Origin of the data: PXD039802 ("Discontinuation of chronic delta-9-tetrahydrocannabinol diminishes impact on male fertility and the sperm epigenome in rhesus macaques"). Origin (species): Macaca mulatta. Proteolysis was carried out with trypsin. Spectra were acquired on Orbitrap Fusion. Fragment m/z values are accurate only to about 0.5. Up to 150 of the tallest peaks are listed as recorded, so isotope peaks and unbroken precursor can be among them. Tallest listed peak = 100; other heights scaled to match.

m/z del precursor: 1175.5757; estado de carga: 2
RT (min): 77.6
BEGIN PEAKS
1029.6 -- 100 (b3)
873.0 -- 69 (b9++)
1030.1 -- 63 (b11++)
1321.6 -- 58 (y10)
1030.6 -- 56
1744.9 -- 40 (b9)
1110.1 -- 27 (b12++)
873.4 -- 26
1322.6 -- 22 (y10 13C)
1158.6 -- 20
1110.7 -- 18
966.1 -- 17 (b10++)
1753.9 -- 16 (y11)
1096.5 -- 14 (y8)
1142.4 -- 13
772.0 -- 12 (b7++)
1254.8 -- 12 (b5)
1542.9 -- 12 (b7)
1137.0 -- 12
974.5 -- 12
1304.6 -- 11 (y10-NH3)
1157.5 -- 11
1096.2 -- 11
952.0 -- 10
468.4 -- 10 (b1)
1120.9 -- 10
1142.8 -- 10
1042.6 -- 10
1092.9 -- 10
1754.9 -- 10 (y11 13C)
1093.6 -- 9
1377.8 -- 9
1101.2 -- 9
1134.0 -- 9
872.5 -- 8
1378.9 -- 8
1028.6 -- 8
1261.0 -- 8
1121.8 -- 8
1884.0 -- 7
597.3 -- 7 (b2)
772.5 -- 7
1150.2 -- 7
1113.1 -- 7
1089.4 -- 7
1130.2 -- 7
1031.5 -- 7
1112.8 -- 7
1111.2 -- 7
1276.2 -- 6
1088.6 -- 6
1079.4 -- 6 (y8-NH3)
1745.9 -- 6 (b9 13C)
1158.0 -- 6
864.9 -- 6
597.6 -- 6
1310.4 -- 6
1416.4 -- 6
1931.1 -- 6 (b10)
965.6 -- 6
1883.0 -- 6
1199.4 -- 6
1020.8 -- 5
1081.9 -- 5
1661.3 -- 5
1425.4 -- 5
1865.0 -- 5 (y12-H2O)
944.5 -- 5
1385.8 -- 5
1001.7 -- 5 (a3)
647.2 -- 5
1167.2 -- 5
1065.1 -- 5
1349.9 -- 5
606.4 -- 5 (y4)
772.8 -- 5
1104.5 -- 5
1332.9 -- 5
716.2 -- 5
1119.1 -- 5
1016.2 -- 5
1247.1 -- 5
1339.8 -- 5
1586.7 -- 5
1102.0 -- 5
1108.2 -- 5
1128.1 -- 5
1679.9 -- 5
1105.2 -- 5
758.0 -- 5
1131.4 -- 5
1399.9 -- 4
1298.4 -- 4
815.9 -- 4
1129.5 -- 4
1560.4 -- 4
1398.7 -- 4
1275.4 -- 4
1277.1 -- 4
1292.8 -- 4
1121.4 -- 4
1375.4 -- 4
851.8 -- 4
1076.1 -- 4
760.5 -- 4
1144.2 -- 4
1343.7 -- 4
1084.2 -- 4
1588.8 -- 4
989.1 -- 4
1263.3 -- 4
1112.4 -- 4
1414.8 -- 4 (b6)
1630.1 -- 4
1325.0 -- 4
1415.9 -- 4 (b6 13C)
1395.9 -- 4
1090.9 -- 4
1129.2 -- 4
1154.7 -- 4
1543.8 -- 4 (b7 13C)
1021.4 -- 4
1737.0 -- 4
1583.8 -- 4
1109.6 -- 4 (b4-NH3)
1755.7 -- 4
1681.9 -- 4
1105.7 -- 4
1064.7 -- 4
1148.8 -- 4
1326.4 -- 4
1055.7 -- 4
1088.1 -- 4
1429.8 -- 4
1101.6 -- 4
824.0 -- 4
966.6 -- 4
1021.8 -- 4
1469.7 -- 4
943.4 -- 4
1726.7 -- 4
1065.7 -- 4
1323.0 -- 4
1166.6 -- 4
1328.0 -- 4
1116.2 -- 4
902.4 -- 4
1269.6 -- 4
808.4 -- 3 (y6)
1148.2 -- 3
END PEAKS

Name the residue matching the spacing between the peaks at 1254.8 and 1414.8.
Delta = 160.0; match: cysteine (C) with carbamidomethylation (residue mass 160.0).

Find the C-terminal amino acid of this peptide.
L/I (leucine or isoleucine).

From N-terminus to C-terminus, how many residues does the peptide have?
Residue count: 13.

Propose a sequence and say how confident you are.
(tmtpro)-YEK(tmtpro)PQC(cam)QSDWQC(cam)L
Estimated probability: 99%

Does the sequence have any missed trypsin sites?
No site was missed.

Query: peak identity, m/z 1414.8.
mz=1414.8; ion=b6; description=the first 6 residues (YEKPQC), charge 1+

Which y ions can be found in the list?
y4, y6, y8, y10 and y11.